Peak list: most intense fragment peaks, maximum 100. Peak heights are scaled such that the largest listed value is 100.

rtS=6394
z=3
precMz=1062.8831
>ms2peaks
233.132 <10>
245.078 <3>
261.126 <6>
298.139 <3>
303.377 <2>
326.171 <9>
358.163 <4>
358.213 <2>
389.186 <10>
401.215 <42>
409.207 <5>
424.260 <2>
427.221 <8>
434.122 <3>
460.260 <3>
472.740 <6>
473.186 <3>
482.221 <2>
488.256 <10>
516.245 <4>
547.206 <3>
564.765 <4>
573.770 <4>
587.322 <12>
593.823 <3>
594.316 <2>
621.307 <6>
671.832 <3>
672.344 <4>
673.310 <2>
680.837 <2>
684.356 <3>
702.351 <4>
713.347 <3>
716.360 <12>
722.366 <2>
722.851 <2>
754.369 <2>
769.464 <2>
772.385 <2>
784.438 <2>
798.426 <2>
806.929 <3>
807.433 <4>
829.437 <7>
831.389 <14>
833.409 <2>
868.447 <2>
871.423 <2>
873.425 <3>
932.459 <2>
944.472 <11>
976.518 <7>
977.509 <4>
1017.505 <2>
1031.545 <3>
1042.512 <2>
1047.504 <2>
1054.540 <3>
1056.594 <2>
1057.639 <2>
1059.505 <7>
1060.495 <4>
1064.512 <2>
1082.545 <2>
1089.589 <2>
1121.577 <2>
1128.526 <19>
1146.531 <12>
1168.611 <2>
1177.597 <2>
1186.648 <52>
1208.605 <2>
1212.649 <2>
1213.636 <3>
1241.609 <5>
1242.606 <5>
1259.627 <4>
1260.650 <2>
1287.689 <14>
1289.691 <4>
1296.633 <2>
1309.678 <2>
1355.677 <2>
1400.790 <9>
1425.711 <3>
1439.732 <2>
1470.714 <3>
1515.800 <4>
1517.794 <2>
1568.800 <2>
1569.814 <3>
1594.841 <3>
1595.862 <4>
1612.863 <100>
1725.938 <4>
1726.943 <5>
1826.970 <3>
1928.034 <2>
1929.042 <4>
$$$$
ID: M[Oxidation]IQVVDEIDSITTLPDLTPLFISIDPER
Certainty: probable, 90%
Chemical formula: C142H232N32O48S; Theoretical neutral mass: 3185.6417 Da; Precursor mass error: -4.5 ppm; Matched intensity: 74%; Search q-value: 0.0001; Taxon: Homo sapiens; Precursor neutral mass: 3185.627 Da; Residues whose order the peaks leave open: M1-I2, S23-I24, P26-R28
Fragment annotation: [(233.132, "a2"), (245.078, "internal DE"), (261.126, "b2"), (326.171, "internal LPD"), (358.163, "internal DEI"), (358.213, "internal PLF"), (389.186, "b3"), (401.215, "y3"), (427.221, "internal TLPD"), (460.260, "a4"), (473.186, "internal DEID"), (488.256, "b4"), (516.245, "y4"), (587.322, "b5"), (593.823, "y10++"), (702.351, "b6"), (716.360, "y6"), (798.426, "y14-NH3++"), (806.929, "y14++"), (807.433, "y14++ iso1"), (829.437, "y7"), (831.389, "b7"), (944.472, "b8"), (976.518, "y8"), (1059.505, "b9"), (1089.589, "y9"), (1128.526, "b10-H2O"), (1146.531, "b10"), (1186.648, "y10"), (1241.609, "b11-H2O"), (1242.606, "b11-NH3"), (1259.627, "b11"), (1287.689, "y11"), (1400.790, "y12"), (1515.800, "y13"), (1594.841, "y14-H2O"), (1612.863, "y14"), (1725.938, "y15"), (1726.943, "y15 iso1"), (1826.970, "y16"), (1928.034, "y17"), (1929.042, "y17 iso1")]

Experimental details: Source organism: Homo sapiens. Sample conditions: material: anti-Flag immunoprecipitate from whole-cell lysate; extract: Flag affinity pull-down, SDS-PAGE gel bands. Enzymatic digestion was performed using trypsin. Spectra from Q Exactive HF, fragmentation method HCD.